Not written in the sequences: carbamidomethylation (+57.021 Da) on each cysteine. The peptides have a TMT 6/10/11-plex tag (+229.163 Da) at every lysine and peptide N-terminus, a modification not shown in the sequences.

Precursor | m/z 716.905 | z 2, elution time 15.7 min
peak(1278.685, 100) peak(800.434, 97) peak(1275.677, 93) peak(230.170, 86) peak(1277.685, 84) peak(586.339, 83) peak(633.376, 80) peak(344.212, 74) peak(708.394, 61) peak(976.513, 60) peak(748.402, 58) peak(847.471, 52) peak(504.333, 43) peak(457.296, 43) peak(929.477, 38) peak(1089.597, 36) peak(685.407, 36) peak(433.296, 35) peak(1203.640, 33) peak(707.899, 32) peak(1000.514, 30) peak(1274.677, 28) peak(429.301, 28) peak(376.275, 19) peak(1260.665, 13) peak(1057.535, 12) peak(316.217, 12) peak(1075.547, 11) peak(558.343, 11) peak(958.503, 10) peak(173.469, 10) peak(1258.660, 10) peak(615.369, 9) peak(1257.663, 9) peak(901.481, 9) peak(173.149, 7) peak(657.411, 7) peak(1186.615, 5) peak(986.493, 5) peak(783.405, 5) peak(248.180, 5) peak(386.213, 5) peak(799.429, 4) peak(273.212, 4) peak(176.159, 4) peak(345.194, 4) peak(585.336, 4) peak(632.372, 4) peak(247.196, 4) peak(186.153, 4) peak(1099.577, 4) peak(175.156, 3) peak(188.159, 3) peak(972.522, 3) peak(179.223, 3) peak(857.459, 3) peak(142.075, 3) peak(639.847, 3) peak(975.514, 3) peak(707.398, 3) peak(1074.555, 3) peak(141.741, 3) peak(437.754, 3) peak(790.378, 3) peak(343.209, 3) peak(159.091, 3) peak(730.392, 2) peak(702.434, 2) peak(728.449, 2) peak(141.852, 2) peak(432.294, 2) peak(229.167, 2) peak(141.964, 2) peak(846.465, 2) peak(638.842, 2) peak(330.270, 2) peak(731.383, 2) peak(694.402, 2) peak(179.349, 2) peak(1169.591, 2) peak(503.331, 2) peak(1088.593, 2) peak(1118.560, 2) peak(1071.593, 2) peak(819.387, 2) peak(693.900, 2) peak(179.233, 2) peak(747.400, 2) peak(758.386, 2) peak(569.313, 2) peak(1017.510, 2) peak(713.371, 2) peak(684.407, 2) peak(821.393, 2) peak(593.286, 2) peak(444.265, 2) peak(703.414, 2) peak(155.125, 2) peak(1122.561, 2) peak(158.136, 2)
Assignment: NIEVDEAGK
Chance of being right: 99%
PTMs: only the fixed ones
Formula: C56[13C]8H107N13[15N]2O21
Matched intensity: 66%
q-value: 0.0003
Organism: Chaetomium thermophilum
Residues the ladder does not order: none
Fragment annotation: y1 (376.28) | y2 (433.30) | y3 (504.33) | y4 (633.38) | y5 (748.40) | y6 (847.47) | y7 (976.51) | y8 (1089.60) | b1 (344.21) | b2 (457.30) | b3 (586.34) | b4 (685.41) | b5 (800.43) | b6 (929.48) | b7 (1000.51) | b8 (1057.54) | y4-H2O (615.37) | y5-H2O (730.39) | y7-H2O (958.50) | y8-H2O (1071.59) | b3-NH3 (569.31) | b5-NH3 (783.41) | a1 (316.22) | a2 (429.30) | a3 (558.34) | a4 (657.41) | a6 (901.48) | a7 (972.52) | prec-H2O 2+ (707.90) | prec-NH3 2+ (708.39) | tag ion (230.17)

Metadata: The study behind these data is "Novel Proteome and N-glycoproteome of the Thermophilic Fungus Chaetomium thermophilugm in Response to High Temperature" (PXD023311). Source species: Thermochaetoides thermophila. The sample: strain: CGMCC 3.17990; material: mycelium; medium: CCM medium; time: 3 days growth; temperature: 30, 50 and 55 °C mixed in one TMT set; fraction: 4. The peptides come from proteins digested with trypsin. Peptides were fragmented with HCD and the spectra were recorded on Q Exactive Plus.